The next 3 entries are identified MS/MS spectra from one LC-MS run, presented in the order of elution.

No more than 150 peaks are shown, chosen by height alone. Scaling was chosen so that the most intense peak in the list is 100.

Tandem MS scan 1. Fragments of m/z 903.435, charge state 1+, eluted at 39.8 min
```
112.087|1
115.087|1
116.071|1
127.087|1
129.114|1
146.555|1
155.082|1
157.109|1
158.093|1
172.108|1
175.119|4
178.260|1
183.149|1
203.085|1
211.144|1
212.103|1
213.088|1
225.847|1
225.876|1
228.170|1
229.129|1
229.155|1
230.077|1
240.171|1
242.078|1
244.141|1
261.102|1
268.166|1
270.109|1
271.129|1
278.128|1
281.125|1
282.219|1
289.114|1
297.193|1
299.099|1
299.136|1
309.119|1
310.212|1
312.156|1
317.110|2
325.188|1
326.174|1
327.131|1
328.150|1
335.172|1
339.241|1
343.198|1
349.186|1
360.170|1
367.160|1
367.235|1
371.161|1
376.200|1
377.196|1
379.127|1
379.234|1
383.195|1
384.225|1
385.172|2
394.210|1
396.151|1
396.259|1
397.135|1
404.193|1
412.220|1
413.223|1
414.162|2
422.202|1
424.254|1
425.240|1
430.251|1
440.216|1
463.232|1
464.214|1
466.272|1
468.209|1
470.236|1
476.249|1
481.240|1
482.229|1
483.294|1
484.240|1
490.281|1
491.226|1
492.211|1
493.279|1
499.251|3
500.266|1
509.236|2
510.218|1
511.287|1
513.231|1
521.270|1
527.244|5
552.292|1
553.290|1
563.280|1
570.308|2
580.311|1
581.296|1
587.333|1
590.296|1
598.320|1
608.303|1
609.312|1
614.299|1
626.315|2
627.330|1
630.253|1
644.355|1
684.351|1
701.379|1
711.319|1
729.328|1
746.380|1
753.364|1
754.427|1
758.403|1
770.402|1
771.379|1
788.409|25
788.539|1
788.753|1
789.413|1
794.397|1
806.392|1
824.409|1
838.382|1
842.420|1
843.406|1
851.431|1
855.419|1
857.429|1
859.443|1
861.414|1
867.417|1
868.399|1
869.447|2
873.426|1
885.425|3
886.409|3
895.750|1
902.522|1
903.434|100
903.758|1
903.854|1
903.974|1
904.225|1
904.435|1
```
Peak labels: 175.119 = y1+ +R, 278.128 = y2+ +C, 377.196 = y3+ +V, 490.281 = y4+ +L, 587.333 = y5+ +P, 644.355 = y6+ +G, 701.379 = y7+ +G, 788.409 = y8+ +S, 317.110 = b4+, 414.162 = b5+ +P, 527.244 = b6+ +L, 626.315 = b7+ +V, 729.328 = b8+ +C, 157.109 = y1-H2O+, 570.308 = y5-NH3+, 627.330 = y6-NH3+, 684.351 = y7-NH3+, 770.402 = y8-H2O+, 771.379 = y8-NH3+, 299.099 = b4-H2O+, 396.151 = b5-H2O+, 509.236 = b6-H2O+, 608.303 = b7-H2O+, 711.319 = b8-H2O+, 289.114 = a4+, 499.251 = a6+, 598.320 = a7+, 885.425 = prec-H2O+, 886.409 = prec-NH3+, 903.434 = prec+, 127.087 = internal GP-CO, 155.082 = internal GP, 183.149 = internal PL-CO, 203.085 = internal VC, 211.144 = internal PL, 212.103 = internal GGP, 268.166 = internal GPL, 299.136 = internal SGGP, 310.212 = internal PLV, 325.188 = internal GGPL, 367.235 = internal GPLV, 413.223 = internal PLVC, 112.087 = Imm-R-NH3, 129.114 = Imm-R, 789.413 = y8+ iso1
Leading candidate: DSGGPLVCR
Probability: 0.99
Lower-ranked matches: none in contention
Calculated mass: 902.4280 Da; Residues whose order the peaks leave open: none

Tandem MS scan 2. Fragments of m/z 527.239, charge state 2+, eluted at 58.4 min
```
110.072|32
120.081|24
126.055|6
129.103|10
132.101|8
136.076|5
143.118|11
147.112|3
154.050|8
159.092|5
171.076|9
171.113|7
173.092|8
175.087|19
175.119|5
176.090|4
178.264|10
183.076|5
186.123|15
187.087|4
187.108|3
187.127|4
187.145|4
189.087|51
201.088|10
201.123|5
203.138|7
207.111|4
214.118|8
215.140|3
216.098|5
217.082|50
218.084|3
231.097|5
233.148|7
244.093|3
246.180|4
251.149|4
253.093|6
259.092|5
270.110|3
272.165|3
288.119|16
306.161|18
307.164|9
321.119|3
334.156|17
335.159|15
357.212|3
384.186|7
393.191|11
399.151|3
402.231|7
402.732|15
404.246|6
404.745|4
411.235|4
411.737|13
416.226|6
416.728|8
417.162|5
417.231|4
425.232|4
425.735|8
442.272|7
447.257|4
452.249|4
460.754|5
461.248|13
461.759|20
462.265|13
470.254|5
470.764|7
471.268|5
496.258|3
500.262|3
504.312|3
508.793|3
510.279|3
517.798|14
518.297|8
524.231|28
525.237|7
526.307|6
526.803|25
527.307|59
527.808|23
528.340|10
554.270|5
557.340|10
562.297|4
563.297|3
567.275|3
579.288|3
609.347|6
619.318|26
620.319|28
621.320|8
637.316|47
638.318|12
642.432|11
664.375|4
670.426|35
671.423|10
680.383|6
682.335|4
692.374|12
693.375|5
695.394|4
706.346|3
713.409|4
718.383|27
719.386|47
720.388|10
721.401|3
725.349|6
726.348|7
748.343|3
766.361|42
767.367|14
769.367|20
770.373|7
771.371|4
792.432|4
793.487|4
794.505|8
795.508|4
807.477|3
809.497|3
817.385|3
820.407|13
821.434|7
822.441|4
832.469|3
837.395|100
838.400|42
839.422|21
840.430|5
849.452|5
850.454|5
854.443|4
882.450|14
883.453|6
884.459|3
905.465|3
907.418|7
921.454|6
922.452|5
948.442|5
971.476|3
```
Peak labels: 393.191 = y3+ +RSM, 524.231 = y4+ +M, 637.316 = y5+ +L, 766.361 = y6+ +E, 837.395 = y7+ +A, 217.082 = b2+ +SE, 288.119 = b3+ +A, 417.162 = b4+ +E, 817.385 = b7+ +LMR, 748.343 = y6-H2O+, 270.110 = b3-H2O+, 399.151 = b4-H2O+, 189.087 = a2+, 218.084 = b2+ iso1, 525.237 = y4+ iso1, 638.318 = y5+ iso1, 767.367 = y6+ iso1, 838.400 = y7+ iso1
Leading candidate: SEAELMRSM
Probability: 0.99
Lower-ranked matches: none in contention
Calculated mass: 1052.4631 Da; Taxon: Homo sapiens; Residues whose order the peaks leave open: S1-E2, S8-M9
Apparently also in the isolation window: EASSALFMAK/2 at m/z 527.77, with 147.112 = y1+, 201.088 = b2+, 496.258 = y4+, 609.347 = y5+, 680.383 = y6+, 854.443 = y8+

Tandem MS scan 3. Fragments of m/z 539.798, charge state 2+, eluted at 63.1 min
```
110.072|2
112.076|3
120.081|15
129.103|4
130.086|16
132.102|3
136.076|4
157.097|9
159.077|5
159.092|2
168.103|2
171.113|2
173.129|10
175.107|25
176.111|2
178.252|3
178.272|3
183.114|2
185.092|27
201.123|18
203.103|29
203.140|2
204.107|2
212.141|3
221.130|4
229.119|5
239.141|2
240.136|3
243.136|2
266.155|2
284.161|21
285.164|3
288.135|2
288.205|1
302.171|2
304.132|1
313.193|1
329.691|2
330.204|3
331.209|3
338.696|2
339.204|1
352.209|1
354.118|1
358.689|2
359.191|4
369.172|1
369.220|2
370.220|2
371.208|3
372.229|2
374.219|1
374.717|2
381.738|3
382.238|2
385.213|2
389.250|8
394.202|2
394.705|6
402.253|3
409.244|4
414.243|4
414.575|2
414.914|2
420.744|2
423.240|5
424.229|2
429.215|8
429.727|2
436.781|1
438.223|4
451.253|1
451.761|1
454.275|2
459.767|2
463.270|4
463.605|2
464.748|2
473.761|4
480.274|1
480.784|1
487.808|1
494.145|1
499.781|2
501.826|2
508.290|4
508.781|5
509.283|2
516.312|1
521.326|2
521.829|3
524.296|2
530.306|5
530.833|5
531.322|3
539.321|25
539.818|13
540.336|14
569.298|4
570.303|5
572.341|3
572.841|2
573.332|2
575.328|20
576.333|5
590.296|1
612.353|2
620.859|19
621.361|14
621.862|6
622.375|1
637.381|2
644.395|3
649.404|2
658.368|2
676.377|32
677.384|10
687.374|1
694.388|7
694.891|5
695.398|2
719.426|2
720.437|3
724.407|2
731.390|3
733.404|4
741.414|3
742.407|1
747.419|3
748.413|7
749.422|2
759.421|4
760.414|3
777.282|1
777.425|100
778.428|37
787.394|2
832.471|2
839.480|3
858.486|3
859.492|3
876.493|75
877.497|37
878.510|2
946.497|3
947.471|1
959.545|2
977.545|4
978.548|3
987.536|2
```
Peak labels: 288.205 = y2+ +IR, 389.250 = y3+ +T, 575.328 = y4+ +W, 676.377 = y5+ +T, 338.696 = y5++, 777.425 = y6+ +T, 876.493 = y7+ +V, 977.545 = y8+ +T, 203.103 = b2+ +TT, 302.171 = b3+ +V, 658.368 = y5-H2O+, 329.691 = y5-H2O++, 759.421 = y6-H2O+, 858.486 = y7-H2O+, 185.092 = b2-H2O+, 284.161 = b3-H2O+, 385.213 = b4-H2O+, 175.107 = a2+, 173.129 = internal TV-CO, 183.114 = internal TV-H2O, 201.123 = internal TV, 288.135 = internal TW, 159.092 = Imm-W, 176.111 = a2+ iso1, 204.107 = b2+ iso1, 285.164 = b3-H2O+ iso1, 576.333 = y4+ iso1, 677.384 = y5+ iso1, 778.428 = y6+ iso1, 859.492 = y7-H2O+ iso1, 877.497 = y7+ iso1, 978.548 = y8+ iso1
Leading candidate: TTVTTWTIR
Probability: 0.99
Lower-ranked matches: none in contention
Calculated mass: 1077.5819 Da; Taxon: Homo sapiens; Residues whose order the peaks leave open: I8-R9

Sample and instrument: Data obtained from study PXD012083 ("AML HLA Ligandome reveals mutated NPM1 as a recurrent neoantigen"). The sample under study is from Homo sapiens. Digestion protocol: none (no protease). Fragmentation used: HCD.